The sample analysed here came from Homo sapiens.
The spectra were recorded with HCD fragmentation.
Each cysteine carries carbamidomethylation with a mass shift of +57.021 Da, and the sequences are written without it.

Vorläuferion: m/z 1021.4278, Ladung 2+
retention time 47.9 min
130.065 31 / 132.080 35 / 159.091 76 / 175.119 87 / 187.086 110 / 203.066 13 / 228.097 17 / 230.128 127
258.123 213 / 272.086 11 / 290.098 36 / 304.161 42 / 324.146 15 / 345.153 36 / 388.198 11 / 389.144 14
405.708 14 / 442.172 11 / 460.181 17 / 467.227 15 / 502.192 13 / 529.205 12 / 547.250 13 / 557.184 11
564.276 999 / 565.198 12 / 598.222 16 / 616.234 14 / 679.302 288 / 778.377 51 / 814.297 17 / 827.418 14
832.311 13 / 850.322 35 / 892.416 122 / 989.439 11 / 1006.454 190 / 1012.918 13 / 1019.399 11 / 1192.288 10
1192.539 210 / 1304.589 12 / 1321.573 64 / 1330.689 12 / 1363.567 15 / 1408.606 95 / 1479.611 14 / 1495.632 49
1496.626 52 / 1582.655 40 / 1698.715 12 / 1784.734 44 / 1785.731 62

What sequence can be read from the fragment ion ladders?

The precursor m/z of 1021.4278 at charge 2+ translates to a neutral mass of 2040.841 Da.

We read the y series from the C-terminus, starting from water plus a proton (19.018):
y1 175.119: +156.101 = R
y2 304.161: +129.042 = E
y3 467.227: +163.066 = Y
y4 564.276: +97.049 = P
y5 679.302: +115.026 = D
y6 778.377: +99.075 = V
y7 892.416: +114.039 = N
y8 1006.454: +114.038 = N
y9 1192.539: +186.085 = W
y10 1321.573: +129.034 = E
y11 1408.606: +87.033 = S
y12 1495.632: +87.026 = S
y13 1582.655: +87.023 = S
MH+ exceeds the last y ion by 459.19, corresponding to residues left unassigned

b-ion series, N-terminus onward, starting at 1.007 (a proton):
b2 258.123: +257.116 = a mass that would fit A + W, or E + Q
b3 345.153: +87.030 = S
b4 460.181: +115.028 = D
b(n) 850.322: +390.141 = residues left unassigned
b(n) 1363.567: +513.245 = residues left unassigned

These steps get as far as [gap 257.116]SDSSSEWNNVDPYER, leaving the gaps open.

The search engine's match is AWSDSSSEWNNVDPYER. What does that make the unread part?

- AW: calculated 257.116, observed 257.116
Its calculated mass is 2040.845 Da, and the precursor gives 2040.841.

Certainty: 99%
Fragment assignments: 175.119 y1 +R, 304.161 y2 +E, 467.227 y3 +Y, 564.276 y4 +P, 679.302 y5 +D, 778.377 y6 +V, 892.416 y7 +N, 1006.454 y8 +N, 1192.539 y9 +W, 1321.573 y10 +E, 1408.606 y11 +S, 1495.632 y12 +S, 1582.655 y13 +S, 1784.734 y15 +SD, 258.123 b2 +AW, 345.153 b3 +S, 460.181 b4 +D, 850.322 b8, 1363.567 b12, 547.250 y4-NH3, 989.439 y8-NH3, 442.172 b4-H2O, 529.205 b5-H2O, 616.234 b6-H2O, 832.311 b8-H2O, 230.128 a2, 1012.918 precursor-NH3++, 203.066 internal-SD, 272.086 internal-SDS-H2O, 290.098 internal-SDS, 389.144 internal-WSD, 159.091 imm. W, 1496.626 y12 M+1, 1785.731 y15 M+1